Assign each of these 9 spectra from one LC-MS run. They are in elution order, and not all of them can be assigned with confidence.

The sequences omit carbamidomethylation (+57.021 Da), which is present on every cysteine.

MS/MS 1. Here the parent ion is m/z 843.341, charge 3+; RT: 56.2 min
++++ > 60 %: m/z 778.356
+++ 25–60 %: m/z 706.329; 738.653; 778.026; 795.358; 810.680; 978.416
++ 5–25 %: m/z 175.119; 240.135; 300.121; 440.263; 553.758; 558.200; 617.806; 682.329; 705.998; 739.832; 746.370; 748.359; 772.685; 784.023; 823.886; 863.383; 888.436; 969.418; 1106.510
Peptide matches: unknown

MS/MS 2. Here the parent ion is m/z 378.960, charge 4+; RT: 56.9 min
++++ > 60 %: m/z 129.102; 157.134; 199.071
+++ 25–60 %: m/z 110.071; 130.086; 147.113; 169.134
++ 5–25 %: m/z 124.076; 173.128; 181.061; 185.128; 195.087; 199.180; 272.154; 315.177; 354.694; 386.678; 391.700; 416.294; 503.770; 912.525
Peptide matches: unassigned

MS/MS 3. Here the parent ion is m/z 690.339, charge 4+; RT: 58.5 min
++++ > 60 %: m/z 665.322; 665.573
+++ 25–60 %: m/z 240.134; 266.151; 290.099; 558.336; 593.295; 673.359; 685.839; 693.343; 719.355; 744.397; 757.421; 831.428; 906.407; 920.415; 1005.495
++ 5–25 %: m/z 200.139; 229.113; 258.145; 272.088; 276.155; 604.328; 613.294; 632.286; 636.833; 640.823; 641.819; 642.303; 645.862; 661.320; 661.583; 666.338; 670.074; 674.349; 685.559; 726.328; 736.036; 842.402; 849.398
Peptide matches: not identified

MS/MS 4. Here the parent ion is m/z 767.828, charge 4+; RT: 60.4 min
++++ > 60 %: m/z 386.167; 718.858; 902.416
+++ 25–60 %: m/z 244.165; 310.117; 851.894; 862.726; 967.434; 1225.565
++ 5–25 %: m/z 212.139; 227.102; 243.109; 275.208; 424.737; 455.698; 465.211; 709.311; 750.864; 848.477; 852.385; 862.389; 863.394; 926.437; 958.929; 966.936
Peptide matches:
#1 TSQS[+79.9663]PPESNQETSDAHNQSDAM[+15.9949]NQLKK: 0.65
#2 TS[+79.9663]QSPPESNQETSDAHNQSDAM[+15.9949]NQLKK: 0.10
#3 T[+79.9663]SQSPPESNQETSDAHNQSDAM[+15.9949]NQLKK: 0.10
#4 other: 0.15
Peak identities for the first candidate:
ion	m/z
y2	275.208
y7^2+	424.737
y13^2+	750.864
y15^2+	851.894
y16^2+	902.416
y17^2+	966.936
y23^3+	862.389
b4-H3PO4	386.167
b7-H3PO4	709.311
internal PE	227.102
internal NQ	243.109
y23^3+ 13C	862.726
y17^2+ 13C	967.434

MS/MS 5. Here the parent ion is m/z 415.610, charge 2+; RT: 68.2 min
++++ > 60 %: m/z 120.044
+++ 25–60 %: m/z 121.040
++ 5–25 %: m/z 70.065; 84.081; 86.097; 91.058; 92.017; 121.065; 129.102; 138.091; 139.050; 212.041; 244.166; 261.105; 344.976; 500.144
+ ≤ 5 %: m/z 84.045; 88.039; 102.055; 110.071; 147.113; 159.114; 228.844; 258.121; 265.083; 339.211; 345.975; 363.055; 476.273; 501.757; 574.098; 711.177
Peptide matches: no confident match

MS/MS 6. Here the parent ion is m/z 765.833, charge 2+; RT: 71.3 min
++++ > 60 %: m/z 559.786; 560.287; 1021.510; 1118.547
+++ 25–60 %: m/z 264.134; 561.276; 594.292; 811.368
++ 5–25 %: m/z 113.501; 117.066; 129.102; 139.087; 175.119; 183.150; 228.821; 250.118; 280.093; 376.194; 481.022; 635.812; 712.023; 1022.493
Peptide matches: not identified

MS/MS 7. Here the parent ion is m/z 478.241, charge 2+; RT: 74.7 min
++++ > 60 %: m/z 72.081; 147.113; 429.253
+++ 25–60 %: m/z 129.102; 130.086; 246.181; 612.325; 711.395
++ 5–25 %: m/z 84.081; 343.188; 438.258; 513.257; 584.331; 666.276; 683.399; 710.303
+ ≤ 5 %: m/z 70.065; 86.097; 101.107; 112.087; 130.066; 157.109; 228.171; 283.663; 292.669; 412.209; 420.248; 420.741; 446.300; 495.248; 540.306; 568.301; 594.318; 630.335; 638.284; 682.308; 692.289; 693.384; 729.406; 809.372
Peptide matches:
#1 RWS[+79.9663]TVVK: 0.95
Peak identities:
ion	m/z
y1	147.113
y2	246.181
y4	446.300
b2	343.188
b5	710.303
b6	809.372
y1-H2O	129.102
y1-NH3	130.086
y2-H2O	228.171
b3-H3PO4	412.209
b4-H3PO4	513.257
b5-H3PO4	612.325
b5-H2O	692.289
b6-H3PO4	711.395
a5	682.308
prec-H3PO4^2+	429.253
imm V	72.081
imm K-NH3	84.081
imm K	101.107
imm R-NH3	112.087

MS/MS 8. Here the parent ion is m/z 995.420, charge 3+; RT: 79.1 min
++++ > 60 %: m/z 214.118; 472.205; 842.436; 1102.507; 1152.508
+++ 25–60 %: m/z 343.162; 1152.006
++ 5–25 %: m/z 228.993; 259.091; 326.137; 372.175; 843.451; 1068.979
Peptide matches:
#1 NVEEIPS[+79.9663]NDEDDEKGPLT[+79.9663]PRPESEK: 0.55
#2 other: 0.45
Peak identities:
ion	m/z
y7	842.436
b2	214.118
b3	343.162
b4	472.205
b3-NH3	326.137
internal EE	259.091
internal EEI	372.175

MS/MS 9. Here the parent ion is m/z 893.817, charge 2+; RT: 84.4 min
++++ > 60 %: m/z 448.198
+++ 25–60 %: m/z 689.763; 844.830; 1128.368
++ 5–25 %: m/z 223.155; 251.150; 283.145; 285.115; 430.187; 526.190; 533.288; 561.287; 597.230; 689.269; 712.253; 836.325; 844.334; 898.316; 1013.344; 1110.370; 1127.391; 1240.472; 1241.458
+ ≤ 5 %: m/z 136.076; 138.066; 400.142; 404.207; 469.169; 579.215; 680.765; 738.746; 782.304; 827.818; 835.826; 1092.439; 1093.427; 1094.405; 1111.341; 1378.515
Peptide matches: no peptide assigned

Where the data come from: The sample was sourced from Caenorhabditis elegans. The study asks how C. elegans encodes a learned salt concentration, and seeks neuronal targets of the kinase PKC-1. Neuron-specific proteins were biotinylated by pan-neuronal TurboID and enriched with streptavidin. Total and phosphopeptide profiles were then compared between pkc-1 loss-of-function mutants and worms expressing gain-of-function pkc-1 pan-neuronally, in triplicate. Experimental condition: material: whole animals, neuronal proteins labelled by TurboID; genotype: pan-neuronal pkc-1(A160E) gain of function; pan-neuronal TurboID; time: young adult; extract: streptavidin-enriched proteins, phosphopeptides. The digesting enzyme was trypsin. Recorded with HCD fragmentation (instrument: Q Exactive HF).